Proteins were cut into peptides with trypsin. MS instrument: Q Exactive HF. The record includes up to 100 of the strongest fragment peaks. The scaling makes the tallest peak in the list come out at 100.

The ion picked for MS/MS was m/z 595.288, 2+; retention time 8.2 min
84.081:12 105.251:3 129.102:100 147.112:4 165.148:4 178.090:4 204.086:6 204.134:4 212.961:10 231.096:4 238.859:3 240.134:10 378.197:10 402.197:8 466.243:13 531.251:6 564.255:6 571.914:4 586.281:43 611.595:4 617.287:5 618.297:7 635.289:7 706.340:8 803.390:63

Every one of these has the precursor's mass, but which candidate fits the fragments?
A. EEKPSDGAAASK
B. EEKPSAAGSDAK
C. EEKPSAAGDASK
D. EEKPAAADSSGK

EEKPAAADSSGK (D). Series b and y, matched ions: 5 for A, 5 for B, 5 for C and 9 for D.

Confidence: very strong, 99%
Peak identities: imm. K-NH3 (84.08) | y1-H2O (129.10) | y1 (147.11) | y2 (204.13) | a2 (231.10) | int PAA (240.13) | y4 (378.20) | y9++ (402.20) | y10++ (466.24) | y6 (564.26) | precursor-H2O++ (586.28) | y7-H2O (617.29) | y7 (635.29) | y8 (706.34) | y9 (803.39)